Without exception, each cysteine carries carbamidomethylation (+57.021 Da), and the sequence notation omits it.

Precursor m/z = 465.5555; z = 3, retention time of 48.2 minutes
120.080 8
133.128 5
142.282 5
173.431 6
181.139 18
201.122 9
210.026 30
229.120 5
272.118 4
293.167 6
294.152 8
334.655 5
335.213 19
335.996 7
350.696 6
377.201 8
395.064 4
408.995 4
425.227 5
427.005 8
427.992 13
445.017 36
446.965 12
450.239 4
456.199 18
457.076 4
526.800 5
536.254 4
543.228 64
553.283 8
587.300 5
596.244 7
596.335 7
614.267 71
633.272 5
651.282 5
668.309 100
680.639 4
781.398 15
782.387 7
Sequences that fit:
1. FR[+6.0201]DQDLASCDR[+6.0201]	very high
Modified residues: a heavy SILAC label on R2 and a heavy SILAC label on R11
Formula: C43[13C]12H87N19O21S
Theoretical neutral mass: 1393.6447 Da
Precursor mass error: -0.0 ppm
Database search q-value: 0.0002
Taxon: Homo sapiens
Measured neutral mass: 1393.645 Da
Stretches of unproven order: F1-D3, C9-D10
Annotation: b5 668.309, y5 614.267, y4 543.228, y3 456.199, y1 181.139, b6 781.398, internal DL-CO 201.122, imm F 120.080, b4 553.283, b2-NH3 293.167, b5-NH3 651.282, b5++ 334.655, b3 425.227, internal DL 229.120, b4-NH3 536.254, y4++ 272.118

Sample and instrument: Biological source: Homo sapiens. Digestion of the proteins employed trypsin. The mass spectrometer used was Orbitrap Fusion, with HCD as the fragmentation method.